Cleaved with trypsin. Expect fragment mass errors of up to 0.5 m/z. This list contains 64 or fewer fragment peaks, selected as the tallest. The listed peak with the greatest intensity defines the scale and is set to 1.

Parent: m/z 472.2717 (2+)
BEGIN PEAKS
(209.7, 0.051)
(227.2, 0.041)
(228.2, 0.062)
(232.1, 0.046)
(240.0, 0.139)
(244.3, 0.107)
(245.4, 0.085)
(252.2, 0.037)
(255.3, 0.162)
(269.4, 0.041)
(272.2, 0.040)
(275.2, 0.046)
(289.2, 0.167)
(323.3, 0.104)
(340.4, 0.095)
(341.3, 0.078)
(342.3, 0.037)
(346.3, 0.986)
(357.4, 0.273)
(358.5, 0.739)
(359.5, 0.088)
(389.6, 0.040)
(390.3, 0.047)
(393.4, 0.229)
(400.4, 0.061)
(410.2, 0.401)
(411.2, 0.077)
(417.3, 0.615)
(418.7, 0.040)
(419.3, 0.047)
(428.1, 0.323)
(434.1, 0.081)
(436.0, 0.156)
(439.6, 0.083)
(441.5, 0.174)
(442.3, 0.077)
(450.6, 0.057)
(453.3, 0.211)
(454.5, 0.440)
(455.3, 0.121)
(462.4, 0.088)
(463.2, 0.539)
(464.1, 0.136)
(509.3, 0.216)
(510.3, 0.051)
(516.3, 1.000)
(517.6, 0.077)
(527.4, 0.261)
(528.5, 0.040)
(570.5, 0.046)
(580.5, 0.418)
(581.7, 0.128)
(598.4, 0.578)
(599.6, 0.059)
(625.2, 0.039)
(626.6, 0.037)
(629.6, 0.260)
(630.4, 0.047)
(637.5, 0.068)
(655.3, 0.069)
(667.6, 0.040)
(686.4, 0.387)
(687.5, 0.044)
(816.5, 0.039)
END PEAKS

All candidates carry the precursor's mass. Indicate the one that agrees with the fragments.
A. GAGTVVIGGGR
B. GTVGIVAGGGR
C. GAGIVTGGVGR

GTVGIVAGGGR (B). The counts of b and y ions that match are 5 for A, 12 for B and 2 for C.

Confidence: 99%
Peak annotations: 232.1 = y2; 272.2 = y3-17; 289.2 = y3; 346.3 = y4; 393.4 = y9^2; 417.3 = y5; 463.2 = prec-18^2; 509.3 = b6-18; 510.3 = b6-18 iso1; 516.3 = y6; 527.4 = b6; 528.5 = b6 iso1; 598.4 = b7; 599.6 = b7 iso1; 686.4 = y8; 687.5 = y8 iso1